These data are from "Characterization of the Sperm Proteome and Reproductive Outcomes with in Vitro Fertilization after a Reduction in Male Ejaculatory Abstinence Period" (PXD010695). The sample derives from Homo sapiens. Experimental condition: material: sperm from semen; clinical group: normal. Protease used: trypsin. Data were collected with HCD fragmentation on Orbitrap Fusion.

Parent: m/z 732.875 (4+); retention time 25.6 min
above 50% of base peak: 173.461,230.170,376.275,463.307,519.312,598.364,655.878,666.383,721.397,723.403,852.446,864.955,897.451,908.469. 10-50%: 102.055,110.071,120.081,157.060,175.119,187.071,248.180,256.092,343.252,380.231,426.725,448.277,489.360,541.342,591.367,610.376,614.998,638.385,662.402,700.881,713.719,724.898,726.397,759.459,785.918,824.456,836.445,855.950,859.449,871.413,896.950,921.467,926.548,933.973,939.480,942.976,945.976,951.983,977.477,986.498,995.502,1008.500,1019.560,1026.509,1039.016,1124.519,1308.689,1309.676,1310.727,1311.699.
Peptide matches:
* [TMT6plex]-FAAFGESSSSGTEMN[Deamidated]NK[TMT6plex]NFSK[TMT6plex] (confidence 0.90)
* [TMT6plex]-FAAFGESSSSGTEMNN[Deamidated]K[TMT6plex]NFSK[TMT6plex] (confidence 0.05)
Mods: a TMT 6/10/11-plex tag on the N-terminus, deamidation on N15, a TMT 6/10/11-plex tag on K17 and a TMT 6/10/11-plex tag on K21
Chemical formula: C119[13C]12H201N28[15N]3O42S
Calculated mass: 2927.4580 Da
Bond coverage: 18 of 20
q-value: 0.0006
Neutral mass: 2927.471 Da
Residues whose order the peaks leave open: F1-A2, K17-N18
Annotation for the first candidate: 376.28 [y_1], 463.31 [y_2], 610.38 [y_3], 541.34 [y_5²⁺], 598.36 [y_6²⁺], 655.88 [y_7²⁺], 721.40 [y_8²⁺], 785.92 [y_9²⁺], 836.45 [y_10²⁺], 864.96 [y_11²⁺], 908.47 [y_12²⁺], 951.98 [y_13²⁺], 995.50 [y_14²⁺], 1039.02 [y_15²⁺], 448.28 [b_2], 519.31 [b_3], 666.38 [b_4], 723.40 [b_5], 852.45 [b_6], 939.48 [b_7], 1026.51 [b_8], 855.95 [y_11-H2O²⁺], 942.98 [y_13-H2O²⁺], 986.50 [y_14-H2O²⁺], 921.47 [b_7-H2O], 1008.50 [b_8-H2O], 638.39 [a_4], 187.07 [GE internal], 102.06 [imm(E)], 120.08 [imm(F)], 230.17 [whole tag]